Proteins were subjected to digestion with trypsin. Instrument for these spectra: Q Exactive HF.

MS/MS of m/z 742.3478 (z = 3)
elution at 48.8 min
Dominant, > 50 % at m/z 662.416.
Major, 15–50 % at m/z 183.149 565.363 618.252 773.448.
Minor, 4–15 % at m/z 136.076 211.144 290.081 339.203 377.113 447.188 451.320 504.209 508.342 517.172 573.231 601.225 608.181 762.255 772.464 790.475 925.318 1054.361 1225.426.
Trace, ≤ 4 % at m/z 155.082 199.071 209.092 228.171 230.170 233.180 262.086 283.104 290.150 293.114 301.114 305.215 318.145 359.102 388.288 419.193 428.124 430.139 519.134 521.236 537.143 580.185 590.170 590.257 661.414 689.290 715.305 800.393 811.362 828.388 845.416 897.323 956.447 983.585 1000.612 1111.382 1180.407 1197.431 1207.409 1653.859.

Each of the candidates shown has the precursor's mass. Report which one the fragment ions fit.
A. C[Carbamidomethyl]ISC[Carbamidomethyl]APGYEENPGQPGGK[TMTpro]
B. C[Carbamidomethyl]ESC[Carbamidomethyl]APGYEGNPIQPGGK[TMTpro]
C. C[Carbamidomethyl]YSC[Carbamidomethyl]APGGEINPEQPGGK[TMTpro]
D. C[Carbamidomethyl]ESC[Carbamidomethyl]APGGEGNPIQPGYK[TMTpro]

Answer: B

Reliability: 99%
Labelled peaks: 451.320: y1, 508.342: y2, 565.363: y3, 662.416: y4, 790.475: y5, 1000.612: y7, 290.081: b2, 377.113: b3, 537.143: b4, 608.181: b5, 762.255: b7, 925.318: b8, 1054.361: b9, 1111.382: b10, 1225.426: b11, 773.448: y5-17, 983.585: y7-17, 359.102: b3-18, 519.134: b4-18, 590.170: b5-18, 1207.409: b11-18, 262.086: a2, 580.185: a5, 897.323: a8, 1197.431: a11, 155.082: internal PG, 183.149: internal PI-28, 211.144: internal PI, 283.104: internal EGN-18, 293.114: internal YE, 301.114: internal EGN, 318.145: internal PGY, 339.203: internal PIQ, 447.188: internal PGYE, 504.209: internal PGYEG, 618.252: internal PGYEGN, 136.076: immonium Y, 305.215: cleaved tag